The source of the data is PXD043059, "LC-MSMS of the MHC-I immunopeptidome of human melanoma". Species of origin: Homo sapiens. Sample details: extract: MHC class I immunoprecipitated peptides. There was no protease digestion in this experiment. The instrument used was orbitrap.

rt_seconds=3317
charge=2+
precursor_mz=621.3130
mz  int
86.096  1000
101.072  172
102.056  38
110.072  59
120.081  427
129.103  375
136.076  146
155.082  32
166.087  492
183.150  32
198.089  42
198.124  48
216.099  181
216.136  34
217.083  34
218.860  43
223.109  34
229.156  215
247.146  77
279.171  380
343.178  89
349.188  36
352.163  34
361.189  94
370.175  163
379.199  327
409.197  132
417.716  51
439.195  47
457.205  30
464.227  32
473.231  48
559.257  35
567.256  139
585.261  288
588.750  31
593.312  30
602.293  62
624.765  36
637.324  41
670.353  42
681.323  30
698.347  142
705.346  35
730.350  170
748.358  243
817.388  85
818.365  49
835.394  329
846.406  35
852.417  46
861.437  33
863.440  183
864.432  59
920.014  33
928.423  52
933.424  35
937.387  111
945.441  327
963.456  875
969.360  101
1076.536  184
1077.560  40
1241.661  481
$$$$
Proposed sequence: KSYPGSQSQLF - 99%
PTMs: none
Chemical formula: C56H84N14O18
Precursor error: +2.1 ppm
Intensity explained: 71%
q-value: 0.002
Protein match: Coiled-coil domain-containing protein 66 (CCDC66, A2RUB6)
Location: 371-381
Species: Homo sapiens
Measured neutral mass: 1240.611 Da
Ion assignments:
imm(L/I)	86.10
imm(Q)	101.07
imm(F)	120.08
imm(Y)	136.08
int PG	155.08
y1	166.09
int SQ-H2O	198.09
b2-H2O	198.12
int SQ	216.10
b2	216.14
y2	279.17
b3-H2O	361.19
int PGSQ	370.18
b3	379.20
b8-H2O++	409.20
int PGSQS	457.21
b9-H2O++	473.23
int PGSQSQ	585.26
b6-H2O	602.29
b7-H2O	730.35
b7	748.36
b8-H2O	817.39
b8-NH3	818.37
b8	835.39
y8-NH3	846.41
y8	863.44
b9-H2O	945.44
b9	963.46
b10	1076.54